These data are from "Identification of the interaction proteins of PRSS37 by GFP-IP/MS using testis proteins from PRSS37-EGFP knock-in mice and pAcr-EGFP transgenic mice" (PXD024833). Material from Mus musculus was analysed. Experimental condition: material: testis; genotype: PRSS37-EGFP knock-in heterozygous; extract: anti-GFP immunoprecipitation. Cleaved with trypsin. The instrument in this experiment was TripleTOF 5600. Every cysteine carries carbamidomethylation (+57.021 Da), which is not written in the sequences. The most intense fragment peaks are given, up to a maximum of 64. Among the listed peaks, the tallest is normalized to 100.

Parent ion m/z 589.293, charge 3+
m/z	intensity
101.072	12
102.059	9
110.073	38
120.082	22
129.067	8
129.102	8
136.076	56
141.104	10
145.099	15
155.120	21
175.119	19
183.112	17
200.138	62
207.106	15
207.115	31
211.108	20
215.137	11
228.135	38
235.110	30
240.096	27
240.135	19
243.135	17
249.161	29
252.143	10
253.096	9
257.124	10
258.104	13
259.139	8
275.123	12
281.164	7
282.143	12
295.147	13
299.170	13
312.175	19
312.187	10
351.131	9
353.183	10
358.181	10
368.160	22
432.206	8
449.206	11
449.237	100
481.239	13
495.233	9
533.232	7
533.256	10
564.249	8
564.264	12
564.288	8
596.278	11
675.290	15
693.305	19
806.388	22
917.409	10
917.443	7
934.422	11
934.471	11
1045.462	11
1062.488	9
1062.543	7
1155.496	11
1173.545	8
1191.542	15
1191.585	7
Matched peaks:
mz,ion
175.119,y1
312.175,y2
449.237,y3
564.264,y4
693.305,y5
806.388,y6
1062.488,y8
1191.542,y9
596.278,y9²⁺
228.135,b2
299.170,b3
295.147,y2-NH3
432.206,y3-NH3
675.290,y5-H2O
917.409,y7-NH3
1045.462,y8-NH3
1173.545,y9-H2O
211.108,b2-NH3
281.164,b3-H2O
282.143,b3-NH3
200.138,a2
215.137,LE-CO internal
243.135,LE internal
257.124,QQ internal
275.123,HH internal
101.072,imm. Q
110.073,imm. H
136.076,imm. Y
Proposed sequence: NLAYLEQQLEDHHR (prob. 0.99)
Mods: none; Matched intensity: 55%; Backbone bonds with an ion: 10 of 13; Protein's organism: Mus musculus